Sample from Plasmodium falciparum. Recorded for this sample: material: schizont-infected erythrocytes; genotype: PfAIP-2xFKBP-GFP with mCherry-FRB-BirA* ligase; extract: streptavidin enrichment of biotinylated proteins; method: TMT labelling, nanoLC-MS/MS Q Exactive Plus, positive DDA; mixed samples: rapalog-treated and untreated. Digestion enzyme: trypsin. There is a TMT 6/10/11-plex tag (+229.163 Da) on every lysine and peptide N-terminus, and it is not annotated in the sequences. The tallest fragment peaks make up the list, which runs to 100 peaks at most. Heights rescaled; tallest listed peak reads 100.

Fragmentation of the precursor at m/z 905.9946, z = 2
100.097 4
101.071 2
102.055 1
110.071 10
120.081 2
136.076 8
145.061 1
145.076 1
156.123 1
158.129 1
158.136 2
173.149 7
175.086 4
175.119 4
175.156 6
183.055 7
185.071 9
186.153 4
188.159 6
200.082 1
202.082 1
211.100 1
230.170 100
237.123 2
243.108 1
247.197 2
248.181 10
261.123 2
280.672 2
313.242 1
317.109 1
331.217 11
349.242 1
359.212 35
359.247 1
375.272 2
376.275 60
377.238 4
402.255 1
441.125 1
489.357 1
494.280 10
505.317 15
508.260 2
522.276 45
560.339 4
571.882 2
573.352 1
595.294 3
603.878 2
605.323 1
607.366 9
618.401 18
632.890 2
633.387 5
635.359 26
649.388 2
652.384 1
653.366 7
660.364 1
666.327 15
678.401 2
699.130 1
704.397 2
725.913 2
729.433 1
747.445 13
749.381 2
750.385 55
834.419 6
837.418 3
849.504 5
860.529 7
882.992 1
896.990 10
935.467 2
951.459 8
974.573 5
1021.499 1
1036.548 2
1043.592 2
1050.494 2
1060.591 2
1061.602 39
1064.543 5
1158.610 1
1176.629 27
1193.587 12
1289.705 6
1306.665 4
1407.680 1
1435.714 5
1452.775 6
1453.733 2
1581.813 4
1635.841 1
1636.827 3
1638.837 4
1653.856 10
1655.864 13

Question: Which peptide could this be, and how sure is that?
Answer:
#1 EYIN[Deamidated]SNIELEK (99%)

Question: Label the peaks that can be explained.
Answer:
ion	m/z
imm(E)	102.06
imm(Y)	136.08
internal-SN	202.08
cleaved tag	230.17
internal-N[Deamidated]SN	317.11
a1	331.22
b1	359.21
y1-NH3	359.25
y1	376.28
a2	494.28
y2	505.32
b2	522.28
a3	607.37
y3	618.40
b3	635.36
y4-H2O	729.43
y4	747.45
b4	750.39
b5	837.42
y5	860.53
p-H2O(2+)	896.99
b6	951.46
y6	974.57
a7	1036.55
y7-H2O	1043.59
y7	1061.60
b7	1064.54
y8-H2O	1158.61
y8	1176.63
b8	1193.59
y9	1289.71
b9	1306.67
b10	1435.71
y10	1452.78

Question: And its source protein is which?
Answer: Uncharacterized protein (PF3D7_1312800, Q8IEJ4), residues 1007 to 1017.

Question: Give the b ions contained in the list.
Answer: b1, b2, b3, b4, b5, b6, b7, b8, b9 and b10.